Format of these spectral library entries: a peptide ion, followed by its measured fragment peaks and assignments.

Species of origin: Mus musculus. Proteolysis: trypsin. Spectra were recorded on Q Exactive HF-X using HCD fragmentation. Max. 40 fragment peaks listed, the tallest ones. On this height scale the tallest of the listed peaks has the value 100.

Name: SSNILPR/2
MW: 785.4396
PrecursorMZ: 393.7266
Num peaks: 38
60.05 13 a(1)
70.07 29 imm. P
72.08 13
84.08 25
86.10 48 imm. L/I
87.06 23 imm. N
120.08 100
129.10 51
147.08 22 a(2)
175.12 36 y(1)
176.11 20
187.14 23
200.14 9
221.13 27
249.12 9
262.15 11
272.17 25 y(2)
288.20 12
363.22 15
375.24 49
385.26 27 y(3)
403.23 3
476.28 38
486.27 7
498.34 15 y(4)
499.35 3
508.32 2
547.30 23
556.35 4
574.33 4
595.36 4 y(5)-NH3
612.38 17 y(5)
628.38 4
660.39 2
682.40 2
699.42 1 y(6)
710.39 2
725.43 4
Certainty: secure

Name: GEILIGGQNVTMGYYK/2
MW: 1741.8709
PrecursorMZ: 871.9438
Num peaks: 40
120.08 11
129.10 24 y(1)-H2O
136.08 13 imm. Y
147.11 10 y(1)
187.07 26 b(2)
199.18 17 IL-CO internal
201.12 4 VT internal
214.12 4 NV internal
226.12 6
227.18 15 IL internal
255.13 4
272.16 14 a(3)
300.16 100 b(3)
310.18 12 y(2)
357.18 5
368.22 9
385.24 14 a(4)
413.24 40 b(4)
456.22 4
470.26 5
473.24 4 y(3)
498.33 4
530.26 17 y(4)
661.30 14 y(5)
673.32 4
762.35 21 y(6)
776.40 5
861.42 6 y(7)
950.13 4
973.47 5
973.80 4
974.14 4
975.46 9 y(8)
1054.02 4
1103.54 5
1160.54 13 y(10)
1200.54 5 y(11)-NH3
1217.56 60 y(11)
1330.65 20 y(12)
1443.73 5 y(13)
Certainty: secure